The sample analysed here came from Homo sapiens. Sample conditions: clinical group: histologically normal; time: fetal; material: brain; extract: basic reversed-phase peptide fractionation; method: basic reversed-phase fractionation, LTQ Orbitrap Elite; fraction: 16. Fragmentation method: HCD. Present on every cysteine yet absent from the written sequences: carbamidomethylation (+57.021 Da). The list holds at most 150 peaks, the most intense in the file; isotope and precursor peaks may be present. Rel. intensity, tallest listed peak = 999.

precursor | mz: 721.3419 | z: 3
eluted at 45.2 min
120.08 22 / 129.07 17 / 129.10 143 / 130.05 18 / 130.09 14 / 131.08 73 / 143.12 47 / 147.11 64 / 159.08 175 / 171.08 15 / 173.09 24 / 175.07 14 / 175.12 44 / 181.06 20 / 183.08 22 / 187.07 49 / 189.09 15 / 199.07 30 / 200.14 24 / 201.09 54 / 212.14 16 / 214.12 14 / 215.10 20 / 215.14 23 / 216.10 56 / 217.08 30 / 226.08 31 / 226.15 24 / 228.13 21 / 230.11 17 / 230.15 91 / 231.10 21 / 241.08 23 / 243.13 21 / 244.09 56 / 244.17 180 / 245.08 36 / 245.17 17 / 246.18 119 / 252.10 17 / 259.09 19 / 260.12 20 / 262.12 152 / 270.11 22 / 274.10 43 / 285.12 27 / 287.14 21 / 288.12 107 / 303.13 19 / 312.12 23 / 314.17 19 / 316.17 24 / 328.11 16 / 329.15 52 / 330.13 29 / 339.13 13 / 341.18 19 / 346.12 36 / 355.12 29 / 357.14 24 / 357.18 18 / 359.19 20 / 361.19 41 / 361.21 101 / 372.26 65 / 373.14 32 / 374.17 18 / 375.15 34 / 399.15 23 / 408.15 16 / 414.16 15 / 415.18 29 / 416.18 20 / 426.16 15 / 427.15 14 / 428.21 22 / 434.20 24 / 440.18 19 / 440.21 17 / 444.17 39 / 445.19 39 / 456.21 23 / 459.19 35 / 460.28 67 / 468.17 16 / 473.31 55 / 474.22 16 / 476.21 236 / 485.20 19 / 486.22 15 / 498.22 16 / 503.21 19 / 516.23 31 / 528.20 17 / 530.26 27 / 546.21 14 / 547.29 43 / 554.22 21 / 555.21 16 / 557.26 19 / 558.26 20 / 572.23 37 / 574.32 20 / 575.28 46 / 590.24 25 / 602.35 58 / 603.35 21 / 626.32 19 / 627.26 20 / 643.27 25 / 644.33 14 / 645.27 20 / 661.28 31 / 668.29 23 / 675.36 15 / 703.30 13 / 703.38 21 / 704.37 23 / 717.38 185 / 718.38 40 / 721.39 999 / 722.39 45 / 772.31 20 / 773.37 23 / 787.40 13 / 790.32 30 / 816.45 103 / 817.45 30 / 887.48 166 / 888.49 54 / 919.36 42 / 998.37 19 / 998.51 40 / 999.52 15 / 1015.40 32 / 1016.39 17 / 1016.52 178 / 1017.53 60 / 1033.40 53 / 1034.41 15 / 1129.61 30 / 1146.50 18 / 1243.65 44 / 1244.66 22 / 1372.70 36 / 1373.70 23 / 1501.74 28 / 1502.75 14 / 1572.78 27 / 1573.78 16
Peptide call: TGESSQAEENIEAVDETKPK
ID confidence: secure
PTMs: none
Calculated monoisotopic mass: 2161.0023 Da
Error: +0.7 ppm
Explained intensity: 57%
Backbone bonds with an ion: 17 of 19
Neutral mass: 2161.004 Da
Order not shown by the fragments: T1-G2, S5-Q6
Ion assignments: 147.11 (y1) | 244.17 (y2) | 372.26 (y3) | 473.31 (y4) | 602.35 (y5) | 717.38 (y6) | 359.19 (y6^2+) | 816.45 (y7) | 887.48 (y8) | 1016.52 (y9) | 1129.61 (y10) | 1243.65 (y11) | 1372.70 (y12) | 1501.74 (y13) | 1572.78 (y14) | 159.08 (b2) | 288.12 (b3) | 375.15 (b4) | 590.24 (b6) | 661.28 (b7) | 790.32 (b8) | 919.36 (b9) | 1033.40 (b10) | 1146.50 (b11) | 129.10 (y1-H2O) | 130.09 (y1-NH3) | 226.15 (y2-H2O) | 998.51 (y9-H2O) | 270.11 (b3-H2O) | 357.14 (b4-H2O) | 444.17 (b5-H2O) | 572.23 (b6-H2O) | 643.27 (b7-H2O) | 772.31 (b8-H2O) | 1015.40 (b10-H2O) | 1016.39 (b10-NH3) | 131.08 (a2) | 260.12 (a3) | 173.09 (internal AE-CO) | 175.07 (internal SS) | 183.08 (internal AE-H2O) | 187.07 (internal GE) | 189.09 (internal ES-CO) | 199.07 (internal ES-H2O) | 200.14 (internal NI-CO) | 201.09 (internal AE) | 212.14 (internal TK-H2O) | 215.10 (internal VD) | 215.14 (internal IE-CO) | 216.10 (internal SQ) | 217.08 (internal ES) | 226.08 (internal EN-H2O) | 228.13 (internal NI) | 230.15 (internal TK) | 231.10 (internal ET) | 241.08 (internal EE-H2O) | 243.13 (internal IE) | 244.09 (internal EN) | 245.08 (internal DE) | 259.09 (internal EE) | 274.10 (internal GES) | 285.12 (internal SSQ-H2O) | 287.14 (internal SQA) | 303.13 (internal SSQ) | 312.12 (internal AEE-H2O) | 314.17 (internal IEA) | 328.11 (internal DET-H2O) | 329.15 (internal QAE) | 330.13 (internal AEE) | 346.12 (internal DET) | 355.12 (internal EEN-H2O) | 357.18 (internal ENI) | 373.14 (internal EEN) | 374.17 (internal SSQA) | 415.18 (internal EAVD) | 416.18 (internal SQAE) | 428.21 (internal NIEA) | 445.19 (internal VDET) | 474.22 (internal DETK) | 486.22 (internal EENI) | 245.17 (y2 iso1) | 603.35 (y5 iso1) | 718.38 (y6 iso1) | 817.45 (y7 iso1) | 888.49 (y8 iso1) | 999.52 (y9-H2O iso1) | 1017.53 (y9 iso1) | 1034.41 (b10 iso1) | 1244.66 (y11 iso1) | 1373.70 (y12 iso1) | 1573.78 (y14 iso1)